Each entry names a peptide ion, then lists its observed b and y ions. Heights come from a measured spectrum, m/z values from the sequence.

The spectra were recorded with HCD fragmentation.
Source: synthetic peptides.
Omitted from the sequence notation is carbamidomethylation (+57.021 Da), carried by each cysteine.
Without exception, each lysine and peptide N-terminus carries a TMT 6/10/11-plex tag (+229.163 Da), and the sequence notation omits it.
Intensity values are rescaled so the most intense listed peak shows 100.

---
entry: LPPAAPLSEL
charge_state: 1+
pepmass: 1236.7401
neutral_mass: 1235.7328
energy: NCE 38
data:
  261.145: 1  # y2
  343.254: 100  # b1
  348.177: 7  # y3
  440.307: 20  # b2
  461.261: 2  # y4
  558.313: 35  # y5
  608.397: 23  # b4
  629.350: 7  # y6
  679.434: 13  # b5
  797.440: 6  # y8
  889.571: 1  # b7
  894.493: 39  # y9

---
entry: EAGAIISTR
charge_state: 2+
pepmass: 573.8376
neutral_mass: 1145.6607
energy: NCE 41
data:
  175.119: 54  # y1
  276.167: 8  # y2
  359.213: 29  # b1
  363.199: 8  # y3
  430.250: 10  # b2
  476.283: 7  # y4
  487.271: 24  # b3
  558.308: 100  # b4
  589.367: 4  # y5
  660.404: 3  # y6
  671.393: 71  # b5
  717.425: 10  # y7
  784.477: 13  # b6
  788.462: 29  # y8
  871.509: 4  # b7

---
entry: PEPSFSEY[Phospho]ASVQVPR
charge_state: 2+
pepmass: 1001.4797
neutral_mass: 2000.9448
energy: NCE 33
data:
  175.119: 21  # y1
  272.172: 57  # y2
  371.240: 14  # y3
  456.266: 100  # b2
  499.299: 14  # y4
  640.350: 8  # b4
  787.419: 10  # b5
  874.451: 7  # b6
  999.466: 6  # y8
  1003.493: 9  # b7
  1215.541: 5  # y10
  1449.641: 7  # y12
  1546.694: 28  # y13
  1631.719: 7  # b12
  1730.788: 5  # b13